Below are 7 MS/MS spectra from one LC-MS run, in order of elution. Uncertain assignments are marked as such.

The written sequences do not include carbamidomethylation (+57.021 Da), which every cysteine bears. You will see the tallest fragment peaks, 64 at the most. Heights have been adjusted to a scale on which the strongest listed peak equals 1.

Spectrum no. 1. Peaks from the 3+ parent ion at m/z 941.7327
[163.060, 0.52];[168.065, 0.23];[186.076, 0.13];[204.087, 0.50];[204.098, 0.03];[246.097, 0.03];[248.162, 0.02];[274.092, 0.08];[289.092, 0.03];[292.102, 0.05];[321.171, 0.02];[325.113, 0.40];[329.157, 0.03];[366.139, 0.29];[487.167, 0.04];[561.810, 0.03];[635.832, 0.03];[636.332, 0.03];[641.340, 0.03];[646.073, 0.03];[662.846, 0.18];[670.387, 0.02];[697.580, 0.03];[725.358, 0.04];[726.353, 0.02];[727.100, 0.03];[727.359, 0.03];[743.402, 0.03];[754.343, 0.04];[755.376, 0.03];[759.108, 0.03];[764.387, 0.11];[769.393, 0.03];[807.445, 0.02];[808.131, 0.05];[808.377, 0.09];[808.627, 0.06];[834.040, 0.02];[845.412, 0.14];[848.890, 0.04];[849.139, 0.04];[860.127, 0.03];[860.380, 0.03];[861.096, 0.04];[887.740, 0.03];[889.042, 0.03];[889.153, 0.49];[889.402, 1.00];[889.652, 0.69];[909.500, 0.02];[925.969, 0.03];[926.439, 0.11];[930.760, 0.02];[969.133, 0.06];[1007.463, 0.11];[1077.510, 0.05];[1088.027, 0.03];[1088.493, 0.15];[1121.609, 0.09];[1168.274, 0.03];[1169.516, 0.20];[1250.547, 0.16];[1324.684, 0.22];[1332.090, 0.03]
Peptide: no reliable match

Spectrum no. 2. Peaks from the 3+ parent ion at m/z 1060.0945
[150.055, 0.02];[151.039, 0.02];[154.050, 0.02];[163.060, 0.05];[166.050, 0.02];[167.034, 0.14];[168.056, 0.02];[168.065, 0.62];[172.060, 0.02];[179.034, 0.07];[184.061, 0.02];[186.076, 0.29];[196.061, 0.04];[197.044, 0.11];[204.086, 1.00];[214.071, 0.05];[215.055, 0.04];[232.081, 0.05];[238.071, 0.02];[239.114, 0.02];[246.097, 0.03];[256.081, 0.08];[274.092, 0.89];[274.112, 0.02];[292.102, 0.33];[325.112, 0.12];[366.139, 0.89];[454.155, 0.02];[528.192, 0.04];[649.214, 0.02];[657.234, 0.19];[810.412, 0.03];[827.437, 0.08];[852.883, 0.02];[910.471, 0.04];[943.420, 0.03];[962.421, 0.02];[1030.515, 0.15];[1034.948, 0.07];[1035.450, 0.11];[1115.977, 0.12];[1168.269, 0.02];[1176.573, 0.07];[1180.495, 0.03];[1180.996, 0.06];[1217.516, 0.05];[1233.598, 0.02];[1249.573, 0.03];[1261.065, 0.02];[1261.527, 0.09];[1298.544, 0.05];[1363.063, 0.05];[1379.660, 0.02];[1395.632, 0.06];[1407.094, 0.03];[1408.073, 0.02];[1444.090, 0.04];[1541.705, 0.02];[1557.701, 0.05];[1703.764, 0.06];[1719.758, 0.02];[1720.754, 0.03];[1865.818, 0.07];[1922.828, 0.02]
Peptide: no confident match

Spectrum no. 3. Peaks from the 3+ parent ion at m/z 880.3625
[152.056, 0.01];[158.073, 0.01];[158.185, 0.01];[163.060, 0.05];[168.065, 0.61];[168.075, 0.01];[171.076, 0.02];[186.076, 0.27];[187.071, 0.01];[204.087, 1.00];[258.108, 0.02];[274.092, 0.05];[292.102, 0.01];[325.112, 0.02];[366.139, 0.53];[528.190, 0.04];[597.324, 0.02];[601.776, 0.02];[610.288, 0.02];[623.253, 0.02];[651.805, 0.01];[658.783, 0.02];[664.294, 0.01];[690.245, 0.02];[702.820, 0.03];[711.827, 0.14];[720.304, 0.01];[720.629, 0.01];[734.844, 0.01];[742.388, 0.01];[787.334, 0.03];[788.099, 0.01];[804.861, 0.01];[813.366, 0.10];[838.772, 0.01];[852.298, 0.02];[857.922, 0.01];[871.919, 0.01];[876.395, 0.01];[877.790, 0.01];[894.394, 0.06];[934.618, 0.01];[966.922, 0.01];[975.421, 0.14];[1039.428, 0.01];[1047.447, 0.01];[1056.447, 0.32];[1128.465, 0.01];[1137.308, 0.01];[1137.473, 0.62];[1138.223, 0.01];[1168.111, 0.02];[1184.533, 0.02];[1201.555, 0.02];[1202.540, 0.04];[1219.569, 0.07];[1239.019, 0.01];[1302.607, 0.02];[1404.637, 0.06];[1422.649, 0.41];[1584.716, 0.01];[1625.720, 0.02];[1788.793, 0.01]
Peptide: unknown

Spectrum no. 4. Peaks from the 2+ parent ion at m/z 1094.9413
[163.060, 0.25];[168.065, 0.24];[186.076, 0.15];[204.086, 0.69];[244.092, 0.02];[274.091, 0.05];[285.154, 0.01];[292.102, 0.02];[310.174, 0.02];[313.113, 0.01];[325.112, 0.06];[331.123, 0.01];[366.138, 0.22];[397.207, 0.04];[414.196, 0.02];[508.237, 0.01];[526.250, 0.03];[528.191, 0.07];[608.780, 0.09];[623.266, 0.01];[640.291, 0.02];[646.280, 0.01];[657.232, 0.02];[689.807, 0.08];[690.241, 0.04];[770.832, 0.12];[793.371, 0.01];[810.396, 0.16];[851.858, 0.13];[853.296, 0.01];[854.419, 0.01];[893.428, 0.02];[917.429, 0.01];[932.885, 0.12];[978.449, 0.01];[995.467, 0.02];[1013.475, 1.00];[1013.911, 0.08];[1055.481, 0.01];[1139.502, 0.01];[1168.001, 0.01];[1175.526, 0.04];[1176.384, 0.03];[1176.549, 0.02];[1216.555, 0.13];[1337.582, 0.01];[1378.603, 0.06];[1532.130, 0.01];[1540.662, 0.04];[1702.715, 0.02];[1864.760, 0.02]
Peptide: GINESYK plus an N-glycan near 1378 Da; its composition is open (probable, 90%)
Peak labels:
[163.060, 0.25] ?;[168.065, 0.24] oxonium HexNAc-2H2O;[186.076, 0.15] oxonium HexNAc-H2O;[204.086, 0.69] oxonium HexNAc;[244.092, 0.02] internal-NE;[274.091, 0.05] ?;[285.154, 0.01] b3+;[292.102, 0.02] ?;[310.174, 0.02] y2+;[313.113, 0.01] internal-NES-H2O;[325.112, 0.06] ?;[331.123, 0.01] internal-NES;[366.138, 0.22] oxonium HexHexNAc;[397.207, 0.04] y3+;[414.196, 0.02] b4+;[508.237, 0.01] y4-H2O+;[526.250, 0.03] y4+;[528.191, 0.07] oxonium Hex2HexNAc;[608.780, 0.09] Y2++;[623.266, 0.01] y5-NH3+;[640.291, 0.02] y5+;[646.280, 0.01] b6-H2O+;[657.232, 0.02] ?;[689.807, 0.08] Y3++;[690.241, 0.04] ?;[770.832, 0.12] Y4++;[793.371, 0.01] ?;[810.396, 0.16] Y0+;[851.858, 0.13] Y5++;[853.296, 0.01] ?;[854.419, 0.01] ?;[893.428, 0.02] ?;[917.429, 0.01] ?;[932.885, 0.12] ?;[978.449, 0.01] ?;[995.467, 0.02] ?;[1013.475, 1.00] Y1+;[1013.911, 0.08] ?;[1055.481, 0.01] ?;[1139.502, 0.01] ?;[1168.001, 0.01] ?;[1175.526, 0.04] ?;[1176.384, 0.03] ?;[1176.549, 0.02] ?;[1216.555, 0.13] Y2+;[1337.582, 0.01] ?;[1378.603, 0.06] Y3+;[1532.130, 0.01] ?;[1540.662, 0.04] Y4+;[1702.715, 0.02] Y5+;[1864.760, 0.02] ?

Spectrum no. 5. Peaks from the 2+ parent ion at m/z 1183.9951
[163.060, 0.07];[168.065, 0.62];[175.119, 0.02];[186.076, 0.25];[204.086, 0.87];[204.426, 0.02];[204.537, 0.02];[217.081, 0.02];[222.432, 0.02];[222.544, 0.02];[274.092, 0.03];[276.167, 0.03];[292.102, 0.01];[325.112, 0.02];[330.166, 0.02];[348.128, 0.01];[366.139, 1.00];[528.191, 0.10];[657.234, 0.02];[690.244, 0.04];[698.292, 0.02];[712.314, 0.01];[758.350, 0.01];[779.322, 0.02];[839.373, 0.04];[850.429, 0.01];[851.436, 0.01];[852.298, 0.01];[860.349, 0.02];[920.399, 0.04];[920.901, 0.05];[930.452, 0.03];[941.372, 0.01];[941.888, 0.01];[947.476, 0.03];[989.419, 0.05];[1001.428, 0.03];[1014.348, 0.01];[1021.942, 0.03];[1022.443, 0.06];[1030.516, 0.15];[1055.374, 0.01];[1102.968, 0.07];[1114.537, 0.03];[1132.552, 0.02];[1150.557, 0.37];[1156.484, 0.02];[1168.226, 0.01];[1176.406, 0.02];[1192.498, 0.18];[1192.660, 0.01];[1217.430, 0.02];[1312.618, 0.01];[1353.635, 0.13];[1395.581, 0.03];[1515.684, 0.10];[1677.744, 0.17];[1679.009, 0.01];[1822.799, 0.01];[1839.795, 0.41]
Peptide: SELVNETR, glycosylated (about 1420 Da of glycan, composition uncertain) (probable, 90%)
Peak labels:
[163.060, 0.07] ?;[168.065, 0.62] oxonium HexNAc-2H2O;[175.119, 0.02] y1+;[186.076, 0.25] oxonium HexNAc-H2O;[204.086, 0.87] oxonium HexNAc;[204.426, 0.02] ?;[204.537, 0.02] ?;[217.081, 0.02] b2+;[222.432, 0.02] ?;[222.544, 0.02] ?;[274.092, 0.03] ?;[276.167, 0.03] y2+;[292.102, 0.01] ?;[325.112, 0.02] ?;[330.166, 0.02] b3+;[348.128, 0.01] ?;[366.139, 1.00] oxonium HexHexNAc;[528.191, 0.10] oxonium Hex2HexNAc;[657.234, 0.02] ?;[690.244, 0.04] ?;[698.292, 0.02] ?;[712.314, 0.01] ?;[758.350, 0.01] Y3++;[779.322, 0.02] ?;[839.373, 0.04] Y4++;[850.429, 0.01] ?;[851.436, 0.01] ?;[852.298, 0.01] ?;[860.349, 0.02] ?;[920.399, 0.04] Y5++;[920.901, 0.05] Y5++ iso1;[930.452, 0.03] ?;[941.372, 0.01] ?;[941.888, 0.01] ?;[947.476, 0.03] Y0+;[989.419, 0.05] ?;[1001.428, 0.03] ?;[1014.348, 0.01] ?;[1021.942, 0.03] ?;[1022.443, 0.06] ?;[1030.516, 0.15] ?;[1055.374, 0.01] ?;[1102.968, 0.07] ?;[1114.537, 0.03] ?;[1132.552, 0.02] ?;[1150.557, 0.37] Y1+;[1156.484, 0.02] ?;[1168.226, 0.01] ?;[1176.406, 0.02] ?;[1192.498, 0.18] ?;[1192.660, 0.01] ?;[1217.430, 0.02] ?;[1312.618, 0.01] ?;[1353.635, 0.13] Y2+;[1395.581, 0.03] ?;[1515.684, 0.10] Y3+;[1677.744, 0.17] Y4+;[1679.009, 0.01] ?;[1822.799, 0.01] ?;[1839.795, 0.41] Y5+

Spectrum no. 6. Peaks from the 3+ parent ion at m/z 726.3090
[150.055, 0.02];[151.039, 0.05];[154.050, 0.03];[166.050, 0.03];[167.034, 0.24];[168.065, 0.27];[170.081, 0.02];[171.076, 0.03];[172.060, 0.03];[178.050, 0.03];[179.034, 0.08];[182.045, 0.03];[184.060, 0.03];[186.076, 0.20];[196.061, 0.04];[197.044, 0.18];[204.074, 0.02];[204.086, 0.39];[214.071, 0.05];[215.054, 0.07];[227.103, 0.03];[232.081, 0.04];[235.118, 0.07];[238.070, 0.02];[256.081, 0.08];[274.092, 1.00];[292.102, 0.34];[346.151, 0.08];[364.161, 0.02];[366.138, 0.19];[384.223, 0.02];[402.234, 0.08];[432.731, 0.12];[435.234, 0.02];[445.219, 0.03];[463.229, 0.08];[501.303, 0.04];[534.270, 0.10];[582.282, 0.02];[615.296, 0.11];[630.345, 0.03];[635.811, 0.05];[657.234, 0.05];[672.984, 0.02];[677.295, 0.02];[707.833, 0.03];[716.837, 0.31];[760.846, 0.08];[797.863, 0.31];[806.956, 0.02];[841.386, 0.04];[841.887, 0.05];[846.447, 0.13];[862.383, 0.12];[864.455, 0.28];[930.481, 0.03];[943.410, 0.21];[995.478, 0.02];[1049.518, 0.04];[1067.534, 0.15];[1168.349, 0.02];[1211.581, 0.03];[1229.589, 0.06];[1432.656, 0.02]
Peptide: HPEVPS[Glycan:O-HexNAc2Hex2NeuAc2]AK (probable, 90%)
Peak labels:
[150.055, 0.02] ?;[151.039, 0.05] ?;[154.050, 0.03] ?;[166.050, 0.03] ?;[167.034, 0.24] ?;[168.065, 0.27] oxonium HexNAc-2H2O;[170.081, 0.02] ?;[171.076, 0.03] ?;[172.060, 0.03] ?;[178.050, 0.03] ?;[179.034, 0.08] ?;[182.045, 0.03] ?;[184.060, 0.03] ?;[186.076, 0.20] oxonium HexNAc-H2O;[196.061, 0.04] ?;[197.044, 0.18] ?;[204.074, 0.02] ?;[204.086, 0.39] oxonium HexNAc;[214.071, 0.05] ?;[215.054, 0.07] ?;[227.103, 0.03] internal-PE;[232.081, 0.04] ?;[235.118, 0.07] b2+;[238.070, 0.02] ?;[256.081, 0.08] ?;[274.092, 1.00] oxonium NeuAc-H2O;[292.102, 0.34] oxonium NeuAc;[346.151, 0.08] b3-H2O+;[364.161, 0.02] b3+;[366.138, 0.19] oxonium HexHexNAc;[384.223, 0.02] y4-H2O+;[402.234, 0.08] y4+;[432.731, 0.12] Y0++;[435.234, 0.02] a4+;[445.219, 0.03] b4-H2O+;[463.229, 0.08] b4+;[501.303, 0.04] y5+;[534.270, 0.10] Y1++;[582.282, 0.02] ?;[615.296, 0.11] ?;[630.345, 0.03] y6+;[635.811, 0.05] ?;[657.234, 0.05] oxonium HexHexNAcNeuAc;[672.984, 0.02] ?;[677.295, 0.02] ?;[707.833, 0.03] ?;[716.837, 0.31] ?;[760.846, 0.08] ?;[797.863, 0.31] ?;[806.956, 0.02] ?;[841.386, 0.04] ?;[841.887, 0.05] ?;[846.447, 0.13] ?;[862.383, 0.12] ?;[864.455, 0.28] Y0+;[930.481, 0.03] ?;[943.410, 0.21] ?;[995.478, 0.02] ?;[1049.518, 0.04] ?;[1067.534, 0.15] Y1+;[1168.349, 0.02] ?;[1211.581, 0.03] ?;[1229.589, 0.06] ?;[1432.656, 0.02] ?

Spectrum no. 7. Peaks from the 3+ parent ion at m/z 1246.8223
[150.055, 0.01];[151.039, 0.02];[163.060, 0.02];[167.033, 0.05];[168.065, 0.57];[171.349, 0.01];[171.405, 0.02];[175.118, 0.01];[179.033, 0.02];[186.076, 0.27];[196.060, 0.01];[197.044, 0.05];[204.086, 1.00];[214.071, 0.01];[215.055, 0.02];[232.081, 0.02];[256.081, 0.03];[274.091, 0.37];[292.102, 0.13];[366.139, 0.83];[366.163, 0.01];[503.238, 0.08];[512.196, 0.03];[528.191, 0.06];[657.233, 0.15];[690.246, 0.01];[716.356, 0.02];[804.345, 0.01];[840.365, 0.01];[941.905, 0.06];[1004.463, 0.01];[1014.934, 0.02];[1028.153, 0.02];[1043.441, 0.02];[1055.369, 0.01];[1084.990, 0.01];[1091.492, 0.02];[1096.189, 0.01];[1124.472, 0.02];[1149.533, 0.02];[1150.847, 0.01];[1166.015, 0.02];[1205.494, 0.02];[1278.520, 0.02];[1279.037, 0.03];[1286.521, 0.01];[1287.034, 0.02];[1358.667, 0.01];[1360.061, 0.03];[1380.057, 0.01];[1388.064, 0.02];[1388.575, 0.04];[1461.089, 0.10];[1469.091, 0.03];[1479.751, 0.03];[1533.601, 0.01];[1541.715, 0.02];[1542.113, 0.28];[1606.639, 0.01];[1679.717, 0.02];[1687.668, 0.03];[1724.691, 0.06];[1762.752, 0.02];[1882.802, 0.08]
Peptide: no reliable match

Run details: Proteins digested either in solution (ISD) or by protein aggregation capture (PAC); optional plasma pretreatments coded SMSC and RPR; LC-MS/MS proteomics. The digesting enzyme was trypsin. MS2 fragmentation method: HCD.